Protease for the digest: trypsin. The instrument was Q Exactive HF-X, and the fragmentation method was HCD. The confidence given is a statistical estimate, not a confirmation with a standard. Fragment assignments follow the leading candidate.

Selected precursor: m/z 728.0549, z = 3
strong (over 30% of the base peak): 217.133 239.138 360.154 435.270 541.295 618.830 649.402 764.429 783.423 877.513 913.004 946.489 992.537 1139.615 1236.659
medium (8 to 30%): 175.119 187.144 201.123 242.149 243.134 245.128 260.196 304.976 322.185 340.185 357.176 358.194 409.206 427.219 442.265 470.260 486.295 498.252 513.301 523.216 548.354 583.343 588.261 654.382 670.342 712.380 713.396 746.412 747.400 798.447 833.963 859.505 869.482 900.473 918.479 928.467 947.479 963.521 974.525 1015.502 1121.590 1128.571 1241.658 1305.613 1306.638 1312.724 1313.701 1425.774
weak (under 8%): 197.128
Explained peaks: [(175.119, "y1 +R"), (322.185, "y2 +F"), (435.270, "y3 +I"), (548.354, "y4 +I"), (649.402, "y5 +T"), (764.429, "y6 +D"), (877.513, "y7 +L"), (992.537, "y8 +D"), (1139.615, "y9 +F"), (1236.659, "y10 +P"), (618.830, "y10²⁺"), (541.295, "b6"), (654.382, "b7 +I"), (783.423, "b8 +E"), (946.489, "b9 +Y"), (746.412, "y6-H2O"), (747.400, "y6-NH3"), (859.505, "y7-H2O"), (974.525, "y8-H2O"), (1121.590, "y9-H2O"), (928.467, "b9-H2O"), (242.149, "a3"), (513.301, "a6"), (217.133, "internal PF-CO"), (243.134, "internal IE"), (245.128, "internal PF"), (357.176, "internal PTTG"), (360.154, "internal PFD"), (470.260, "internal PTTGI"), (523.216, "internal YPFD"), (583.343, "internal PTTGII"), (588.261, "internal PFDLD")]
First choice: APTTGIIEYPFDLDTIIFR (99%)
Formula: C103H156N22O30
Precursor error: +3.3 ppm
Backbone bonds with an ion: 13 of 18
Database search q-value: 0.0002